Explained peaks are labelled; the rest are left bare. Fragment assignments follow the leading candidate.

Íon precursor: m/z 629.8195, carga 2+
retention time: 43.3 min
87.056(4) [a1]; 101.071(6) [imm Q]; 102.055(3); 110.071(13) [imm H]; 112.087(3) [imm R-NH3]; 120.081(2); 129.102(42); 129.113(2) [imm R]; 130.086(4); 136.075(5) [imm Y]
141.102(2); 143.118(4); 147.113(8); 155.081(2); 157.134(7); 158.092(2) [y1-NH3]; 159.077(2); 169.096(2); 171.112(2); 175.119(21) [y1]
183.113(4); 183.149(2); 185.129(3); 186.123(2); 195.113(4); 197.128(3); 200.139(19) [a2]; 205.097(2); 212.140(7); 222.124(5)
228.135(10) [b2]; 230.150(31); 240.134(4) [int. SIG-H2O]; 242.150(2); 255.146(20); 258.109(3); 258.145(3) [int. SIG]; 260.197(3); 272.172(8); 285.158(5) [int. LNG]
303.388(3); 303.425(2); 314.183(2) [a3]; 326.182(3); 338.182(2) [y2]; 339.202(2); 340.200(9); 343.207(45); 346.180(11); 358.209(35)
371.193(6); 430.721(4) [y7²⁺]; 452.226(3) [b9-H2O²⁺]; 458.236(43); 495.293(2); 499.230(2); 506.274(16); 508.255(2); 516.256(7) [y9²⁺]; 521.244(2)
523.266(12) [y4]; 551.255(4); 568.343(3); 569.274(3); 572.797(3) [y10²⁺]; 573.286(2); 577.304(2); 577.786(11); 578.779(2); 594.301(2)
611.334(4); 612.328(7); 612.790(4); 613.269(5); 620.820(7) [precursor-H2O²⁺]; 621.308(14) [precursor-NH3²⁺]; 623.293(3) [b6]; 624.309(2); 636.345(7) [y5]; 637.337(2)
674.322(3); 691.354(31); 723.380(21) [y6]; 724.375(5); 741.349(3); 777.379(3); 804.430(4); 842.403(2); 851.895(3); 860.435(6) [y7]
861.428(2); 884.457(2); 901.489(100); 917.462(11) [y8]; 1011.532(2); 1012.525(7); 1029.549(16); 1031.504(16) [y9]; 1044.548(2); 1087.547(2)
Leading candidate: NLNGHSIGQYR (confidence 0.99)
Modified residues: none | Formula: C53H83N19O17 | Calculated mass: 1257.6214 Da | Share of listed intensity explained: 26% | Backbone bonds with an ion: 9 of 10

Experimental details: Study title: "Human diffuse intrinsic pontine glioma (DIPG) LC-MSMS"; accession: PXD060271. The specimen is from Homo sapiens. The peptides result from digestion with trypsin. Instrument used: Q Exactive HF. Fragmentation used: HCD.